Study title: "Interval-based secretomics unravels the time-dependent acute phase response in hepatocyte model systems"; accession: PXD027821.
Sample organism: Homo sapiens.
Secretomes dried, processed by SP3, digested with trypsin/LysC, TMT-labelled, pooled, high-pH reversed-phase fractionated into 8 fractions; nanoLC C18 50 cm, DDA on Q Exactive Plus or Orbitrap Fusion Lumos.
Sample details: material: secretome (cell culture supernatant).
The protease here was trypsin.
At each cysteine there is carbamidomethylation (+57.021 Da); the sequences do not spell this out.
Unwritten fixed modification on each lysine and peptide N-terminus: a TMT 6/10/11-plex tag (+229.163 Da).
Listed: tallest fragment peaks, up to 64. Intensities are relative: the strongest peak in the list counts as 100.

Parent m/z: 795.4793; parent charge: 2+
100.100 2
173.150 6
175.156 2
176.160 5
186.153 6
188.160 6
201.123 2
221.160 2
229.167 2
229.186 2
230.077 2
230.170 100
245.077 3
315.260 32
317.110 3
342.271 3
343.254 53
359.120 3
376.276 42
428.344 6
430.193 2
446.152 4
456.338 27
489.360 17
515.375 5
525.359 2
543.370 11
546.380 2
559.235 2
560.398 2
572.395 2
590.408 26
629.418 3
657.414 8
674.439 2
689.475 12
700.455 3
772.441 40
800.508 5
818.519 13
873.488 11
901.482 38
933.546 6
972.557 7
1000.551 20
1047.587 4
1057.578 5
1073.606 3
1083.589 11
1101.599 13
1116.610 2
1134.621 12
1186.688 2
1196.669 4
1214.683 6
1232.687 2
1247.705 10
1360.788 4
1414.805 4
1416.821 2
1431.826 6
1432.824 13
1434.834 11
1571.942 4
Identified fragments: y1 +K at 376.276 | y2 +I at 489.360 | y3 +T at 590.408 | y4 +V at 689.475 | y5 +E at 818.519 | y6 +D at 933.546 | y7 +N at 1047.587 | y8 +S at 1134.621 | y9 +L at 1247.705 | b1 +L at 343.254 | b2 +L at 456.338 | b3 +S at 543.370 | b4 +N at 657.414 | b5 +D at 772.441 | b6 +E at 901.482 | b7 +V at 1000.551 | b8 +T at 1101.599 | b9 +I at 1214.683 | y3-H2O at 572.395 | y5-H2O at 800.508 | y8-H2O at 1116.610 | b3-H2O at 525.359 | b8-H2O at 1083.589 | b9-H2O at 1196.669 | a1 at 315.260 | a2 at 428.344 | a3 at 515.375 | a4 at 629.418 | a6 at 873.488 | a7 at 972.557 | a8 at 1073.606 | a9 at 1186.688 | int LS at 201.123 | int ND at 230.077 | int DE at 245.077 | int SND at 317.110 | int NDE at 359.120 | int LSND at 430.193 | int SNDE at 446.152 | cleaved tag at 230.170
Potential peptides:
1) LLSNDEVTIK: 0.99
Elemental formula: C65[13C]8H126N14[15N]2O22 | Theoretical neutral mass: 1588.9442 Da | Explained intensity: 86% | Bonds covered: 9 of 9 | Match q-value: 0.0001 | Taxon: Homo sapiens | Neutral mass: 1588.944 Da